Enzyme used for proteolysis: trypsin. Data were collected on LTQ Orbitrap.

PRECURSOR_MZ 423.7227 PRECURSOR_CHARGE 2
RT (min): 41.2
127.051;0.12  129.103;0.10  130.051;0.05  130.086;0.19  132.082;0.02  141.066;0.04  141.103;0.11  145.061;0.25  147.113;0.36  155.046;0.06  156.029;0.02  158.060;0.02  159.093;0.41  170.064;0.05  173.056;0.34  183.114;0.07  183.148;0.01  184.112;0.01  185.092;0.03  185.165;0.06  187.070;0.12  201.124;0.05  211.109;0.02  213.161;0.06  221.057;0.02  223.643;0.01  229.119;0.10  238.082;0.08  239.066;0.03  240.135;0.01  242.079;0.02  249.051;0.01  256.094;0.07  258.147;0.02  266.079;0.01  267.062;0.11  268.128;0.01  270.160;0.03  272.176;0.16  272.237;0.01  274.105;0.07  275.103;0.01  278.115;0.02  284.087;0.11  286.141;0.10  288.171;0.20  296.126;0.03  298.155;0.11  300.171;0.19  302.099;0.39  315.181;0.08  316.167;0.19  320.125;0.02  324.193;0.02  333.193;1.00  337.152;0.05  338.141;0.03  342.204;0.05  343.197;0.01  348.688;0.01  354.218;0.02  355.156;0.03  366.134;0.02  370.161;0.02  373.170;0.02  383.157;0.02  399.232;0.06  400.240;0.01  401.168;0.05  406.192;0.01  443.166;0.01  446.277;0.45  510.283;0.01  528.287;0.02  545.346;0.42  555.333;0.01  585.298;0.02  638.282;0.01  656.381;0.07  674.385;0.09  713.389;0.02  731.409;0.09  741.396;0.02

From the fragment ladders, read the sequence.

Converting the precursor at m/z 423.7227 (2+) to neutral mass gives 845.431 Da.

Reading from the C-terminal end, the y series starts at water plus a proton (19.018):
y1 147.113: +128.095 = K
y2 333.193: +186.080 = W
y3 446.277: +113.084 = L/I
y4 545.346: +99.069 = V
y5 674.385: +129.039 = E
y6 731.409: +57.024 = G
The whole peptide (MH+) lies 115.03 above the last y ion, matching D

b series from the N-terminal end, starting value H+ (1.007):
b2 173.056: +172.049 = a gap that could be D + G
b3 302.099: +129.043 = E
b4 401.168: +99.069 = V
Beyond the last b ion, up to the whole peptide (MH+, less water): 427.26 = a gap, not read here

The peptide that matches is DGEVLWK, with a calculated mass of 845.428 Da. Telling L from I takes more than these masses.

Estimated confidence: 0.99
Interpreted peaks: 147.113 y1; 333.193 y2; 446.277 y3; 545.346 y4; 674.385 y5; 731.409 y6; 173.056 b2; 302.099 b3; 401.168 b4; 129.103 y1-H2O; 130.086 y1-NH3; 315.181 y2-H2O; 316.167 y2-NH3; 656.381 y5-H2O; 155.046 b2-H2O; 284.087 b3-H2O; 383.157 b4-H2O; 145.061 a2; 274.105 a3; 373.170 a4; 185.165 internal VL-CO; 187.070 internal GE; 201.124 internal EV-CO; 211.109 internal EV-H2O; 213.161 internal VL; 229.119 internal EV; 268.128 internal GEV-H2O; 272.176 internal LW-CO; 286.141 internal GEV; 300.171 internal LW; 324.193 internal EVL-H2O; 342.204 internal EVL; 528.287 internal EVLW; 159.093 Imm-W